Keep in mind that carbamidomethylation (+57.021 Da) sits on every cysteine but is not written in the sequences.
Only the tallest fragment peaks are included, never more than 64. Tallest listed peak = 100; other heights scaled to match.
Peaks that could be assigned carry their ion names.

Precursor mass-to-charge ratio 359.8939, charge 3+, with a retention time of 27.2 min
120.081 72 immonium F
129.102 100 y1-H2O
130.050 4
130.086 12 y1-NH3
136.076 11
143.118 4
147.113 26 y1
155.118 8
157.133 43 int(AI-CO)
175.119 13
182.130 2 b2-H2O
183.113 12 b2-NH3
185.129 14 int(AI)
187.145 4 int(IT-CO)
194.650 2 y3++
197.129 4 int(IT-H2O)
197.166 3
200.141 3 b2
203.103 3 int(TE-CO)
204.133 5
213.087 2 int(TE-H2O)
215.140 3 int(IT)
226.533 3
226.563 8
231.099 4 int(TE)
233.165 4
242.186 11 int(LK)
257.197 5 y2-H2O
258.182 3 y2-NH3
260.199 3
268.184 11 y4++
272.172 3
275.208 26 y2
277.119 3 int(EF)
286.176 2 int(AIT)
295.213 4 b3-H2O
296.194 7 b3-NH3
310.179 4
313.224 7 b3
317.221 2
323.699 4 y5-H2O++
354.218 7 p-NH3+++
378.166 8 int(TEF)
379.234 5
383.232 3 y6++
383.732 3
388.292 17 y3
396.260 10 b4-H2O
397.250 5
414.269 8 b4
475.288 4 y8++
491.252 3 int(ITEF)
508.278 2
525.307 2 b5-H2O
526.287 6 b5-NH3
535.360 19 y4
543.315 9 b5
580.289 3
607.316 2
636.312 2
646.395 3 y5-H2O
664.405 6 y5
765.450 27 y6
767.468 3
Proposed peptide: KAITEFLKK - 0.99
Modifications: none | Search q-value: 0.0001 | Protein match: Indolepyruvate oxidoreductase subunit IorA (Ferpe_0303, H9UAA1) | Residues: 284-292 | Taxon: Fervidobacterium pennivorans | Order not fixed by the main ion series: none

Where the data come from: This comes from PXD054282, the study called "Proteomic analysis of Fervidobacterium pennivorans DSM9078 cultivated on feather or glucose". Sample from Fervidobacterium pennivorans DSM 9078. The study asks which enzymes the thermophilic anaerobe Fervidobacterium pennivorans DSM 9078 uses to degrade chicken feather keratin. Cells were grown with feather or glucose as the sole carbon source, and both the cellular proteome and the exoproteome were analysed by label-free shotgun proteomics. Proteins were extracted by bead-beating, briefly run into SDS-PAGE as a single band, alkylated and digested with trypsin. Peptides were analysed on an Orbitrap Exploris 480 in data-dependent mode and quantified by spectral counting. Sample conditions: strain: DSM 9078; genome: CP003260. Proteins were subjected to digestion with trypsin. Measurements were performed with Orbitrap Exploris 480 as the instrument.